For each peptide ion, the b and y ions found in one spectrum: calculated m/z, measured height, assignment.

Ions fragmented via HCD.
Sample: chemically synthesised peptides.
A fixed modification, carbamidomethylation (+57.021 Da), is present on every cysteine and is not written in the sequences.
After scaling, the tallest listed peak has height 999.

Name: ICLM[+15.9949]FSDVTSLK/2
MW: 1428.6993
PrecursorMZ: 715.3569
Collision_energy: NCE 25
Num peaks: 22
147.113 58 y1
260.197 25 y2
274.122 915 b2
347.229 102 y3
387.206 261 b3
448.277 128 y4
522.258 12 y9^2
534.241 196 b4
547.345 62 y5
578.800 247 y10^2
658.815 761 y11^2
662.372 97 y6
681.310 87 b5
749.404 329 y7
768.342 11 b6
883.369 33 b7
896.472 547 y8
982.437 32 b8
1043.508 543 y9
1083.485 25 b9
1156.592 999 y10
1316.622 69 y11

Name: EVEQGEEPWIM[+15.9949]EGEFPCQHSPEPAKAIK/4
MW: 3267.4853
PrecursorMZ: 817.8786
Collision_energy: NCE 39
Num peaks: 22
147.113 752 y1
229.118 536 b2
260.197 385 y2
331.234 586 y3
358.161 265 b3
459.329 317 y4
486.219 93 b4
530.366 80 y5
543.241 135 b5
627.419 999 y6
672.284 269 b6
683.351 88 y12^2
731.877 486 y13^2
801.326 267 b7
805.411 193 y14^2
853.514 805 y8
940.546 475 y9
962.965 101 y17^2
1077.605 276 y10
1084.458 93 b9
1365.694 80 y12
1462.747 268 y13

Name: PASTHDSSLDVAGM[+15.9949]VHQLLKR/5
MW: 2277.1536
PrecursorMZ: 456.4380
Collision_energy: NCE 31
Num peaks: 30
169.097 78 b2
175.119 136 y1
303.214 48 y2
305.135 59 b6^2
348.651 76 b7^2
357.177 14 b4
366.546 37 y9^3
390.225 56 y10^3
392.167 178 b8^2
397.753 217 y6^2
416.298 70 y3
447.288 139 y7^2
448.709 65 b9^2
494.236 27 b5
506.223 999 b10^2
520.805 90 y8^2
529.382 86 y4
549.316 535 y9^2
555.757 33 b11^2
584.835 526 y10^2
609.263 31 b6
634.369 64 y11^2
657.441 156 y5
691.882 46 y12^2
696.295 22 b7
783.327 75 b8
794.500 136 y6
893.568 33 y7
896.411 13 b9
1011.438 151 b10

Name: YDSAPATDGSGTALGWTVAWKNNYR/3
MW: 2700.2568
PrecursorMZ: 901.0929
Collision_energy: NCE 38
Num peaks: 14
175.119 926 y1
279.098 999 b2
366.130 411 b3
452.225 134 y3
566.268 369 y4
694.363 564 y5
880.442 711 y6
951.480 647 y7
1050.548 322 y8
1151.596 579 y9
1337.675 209 y10
1394.696 787 y11
1507.781 349 y12
1578.818 211 y13

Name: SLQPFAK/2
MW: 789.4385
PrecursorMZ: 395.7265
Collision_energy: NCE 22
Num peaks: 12
147.113 56 y1
201.123 518 b2
218.150 125 y2
295.668 69 y5^2
329.182 111 b3
352.211 70 y6^2
365.218 61 y3
462.271 999 y4
573.303 703 b5
590.330 683 y5
644.340 8 b6
703.414 26 y6

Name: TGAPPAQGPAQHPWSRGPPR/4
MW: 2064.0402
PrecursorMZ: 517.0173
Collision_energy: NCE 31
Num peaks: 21
159.076 322 b2
230.114 121 b3
318.175 21 y8^3
327.166 30 b4
428.233 15 y7^2
462.578 44 y12^3
476.759 287 y8^2
481.585 47 y13^3
495.256 47 b6
524.271 25 y14^3
545.289 98 y9^2
547.950 25 y15^3
580.301 369 y16^3
609.318 42 y10^2
612.652 999 y17^3
644.837 25 y11^2
693.363 105 y12^2
721.874 161 y13^2
785.903 92 y14^2
821.422 62 y15^2
869.948 74 y16^2

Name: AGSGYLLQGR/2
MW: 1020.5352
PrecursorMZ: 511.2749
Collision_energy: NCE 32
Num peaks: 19
129.066 111 b2
175.119 55 y1
216.098 66 b3
232.140 201 y2
273.119 40 b4
293.687 20 y5^2
360.199 407 y3
375.219 31 y6^2
403.730 3 y7^2
436.183 56 b5
473.283 894 y4
549.267 19 b6
586.367 999 y5
662.351 4 b7
749.430 308 y6
790.409 4 b8
806.452 378 y7
893.484 150 y8
950.505 87 y9

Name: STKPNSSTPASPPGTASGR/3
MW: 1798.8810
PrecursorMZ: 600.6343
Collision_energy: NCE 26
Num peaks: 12
323.169 79 y7^2
371.696 999 y8^2
415.212 103 y9^2
499.257 210 y11^2
529.759 40 b11^2
548.279 48 y6
645.331 289 y7
742.384 297 y8
803.389 149 b8
829.416 115 y9
997.506 42 y11
1058.511 180 b11

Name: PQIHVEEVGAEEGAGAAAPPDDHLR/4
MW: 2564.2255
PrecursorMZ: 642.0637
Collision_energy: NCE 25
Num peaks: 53
175.119 22 y1
226.119 50 b2
288.169 18 b5^2
328.162 32 y5^2
339.203 21 b3
352.690 51 b6^2
376.688 26 y6^2
417.211 201 b7^2
425.214 999 y7^2
459.557 59 y14^3
460.733 176 y8^2
466.745 121 b8^2
476.262 45 b4
495.256 157 b9^2
496.251 97 y9^2
502.571 84 y15^3
526.250 79 y16^3
530.775 124 b10^2
531.770 66 y10^2
540.289 21 y4
560.281 139 y11^2
575.330 45 b5
578.280 22 y18^3
595.296 198 b11^2
595.799 182 y12^2
621.294 14 y19^3
624.310 224 y13^2
655.316 15 y5
659.817 150 b12^2
688.328 221 b13^2
688.831 251 y14^2
704.373 30 b6
723.847 97 b14^2
752.357 478 b15^2
752.369 478 y6
753.353 220 y15^2
787.876 217 b16^2
788.871 127 y16^2
817.382 132 y17^2
823.394 140 b17^2
823.398 140 y24^3
833.415 108 b7
849.421 947 y7
858.913 45 b18^2
920.458 159 y8
932.484 79 b8
989.505 47 b9
991.496 83 y9
1060.542 65 b10
1062.533 19 y10
1119.554 28 y11
1189.585 31 b11
1190.591 15 y12

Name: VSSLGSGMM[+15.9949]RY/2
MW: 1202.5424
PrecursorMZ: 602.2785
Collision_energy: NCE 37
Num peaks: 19
182.081 157 y1
187.108 344 b2
274.140 120 b3
337.143 20 y5^2
338.182 120 y2
380.659 32 y6^2
444.245 9 b5
465.712 19 y8^2
485.218 101 y3
511.742 5 b10^2
531.277 15 b6
616.258 80 y4
673.280 278 y5
760.312 295 y6
817.333 999 y7
930.417 135 y8
1017.449 137 y9
1022.476 64 b10
1104.481 131 y10

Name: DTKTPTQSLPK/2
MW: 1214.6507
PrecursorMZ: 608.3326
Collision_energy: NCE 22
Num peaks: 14
147.113 12 y1
217.082 32 b2
244.166 341 y2
345.177 201 b3
357.250 11 y3
444.282 30 y4
446.225 350 b4
500.295 406 y9^2
550.819 999 y10^2
770.441 703 y7
772.384 11 b7
871.488 485 y8
972.500 202 b9
999.583 37 y9

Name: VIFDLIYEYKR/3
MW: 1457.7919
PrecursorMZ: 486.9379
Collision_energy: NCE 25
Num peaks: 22
175.119 17 y1
213.160 125 b2
233.642 3 y3^2
298.164 1 y4^2
303.214 7 y2
360.228 2 b3
379.695 19 y5^2
436.237 25 y6^2
466.277 25 y3
475.255 6 b4
492.779 112 y7^2
550.293 106 y8^2
588.339 4 b5
595.320 45 y4
623.827 999 y9^2
680.369 146 y10^2
701.423 1 b6
758.383 204 y5
871.467 65 y6
984.551 25 y7
1099.578 18 y8
1246.647 1 y9

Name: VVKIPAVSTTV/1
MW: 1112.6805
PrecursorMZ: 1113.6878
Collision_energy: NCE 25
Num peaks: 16
199.144 8 b2
219.134 6 y2
327.239 68 b3
407.214 15 y4
440.323 207 b4
506.282 17 y5
537.376 26 b5
608.413 77 b6
674.372 999 y7
707.481 263 b7
787.456 128 y8
794.513 71 b8
895.561 86 b9
915.551 95 y9
996.609 112 b10
1014.619 20 y10